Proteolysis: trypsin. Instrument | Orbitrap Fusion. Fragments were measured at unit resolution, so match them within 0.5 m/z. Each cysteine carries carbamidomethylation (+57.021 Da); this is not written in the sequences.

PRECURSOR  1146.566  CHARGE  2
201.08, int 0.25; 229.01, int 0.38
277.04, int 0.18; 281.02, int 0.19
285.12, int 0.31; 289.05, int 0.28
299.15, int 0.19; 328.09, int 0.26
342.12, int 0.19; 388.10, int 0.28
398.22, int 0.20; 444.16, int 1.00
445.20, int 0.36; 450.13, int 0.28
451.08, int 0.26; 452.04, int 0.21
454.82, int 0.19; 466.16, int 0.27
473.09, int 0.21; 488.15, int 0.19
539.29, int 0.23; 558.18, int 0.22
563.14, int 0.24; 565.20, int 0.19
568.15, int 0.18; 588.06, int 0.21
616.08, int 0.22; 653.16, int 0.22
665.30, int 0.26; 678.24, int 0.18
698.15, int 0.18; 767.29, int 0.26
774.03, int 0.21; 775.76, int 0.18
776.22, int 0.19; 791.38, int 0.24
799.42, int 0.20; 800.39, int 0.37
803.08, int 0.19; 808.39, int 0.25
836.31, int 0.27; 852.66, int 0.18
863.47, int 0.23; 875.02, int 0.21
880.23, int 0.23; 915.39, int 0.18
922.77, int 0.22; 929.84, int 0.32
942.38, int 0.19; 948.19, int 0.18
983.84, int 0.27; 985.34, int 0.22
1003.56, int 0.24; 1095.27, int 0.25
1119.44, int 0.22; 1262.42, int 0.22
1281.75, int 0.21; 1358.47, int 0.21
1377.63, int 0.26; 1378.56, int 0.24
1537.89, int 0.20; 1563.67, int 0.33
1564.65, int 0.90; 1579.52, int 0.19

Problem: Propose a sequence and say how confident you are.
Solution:
1. DIVCQIADEEKSDLIIMGSR (99%)

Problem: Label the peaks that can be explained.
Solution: 201.08 [a2]; 229.01 [b2]; 328.09 [b3]; 450.13 [y4]; 488.15 [b4]; 563.14 [y5]; 800.39 [b7]; 915.39 [b8]; 1119.44 [y10]; 1377.63 [y12]; 1378.56 [y12 isotope]; 1563.67 [y14]

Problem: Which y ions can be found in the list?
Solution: y4, y5, y10, y12 and y14.

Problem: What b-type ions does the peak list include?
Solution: b2, b3, b4, b7 and b8.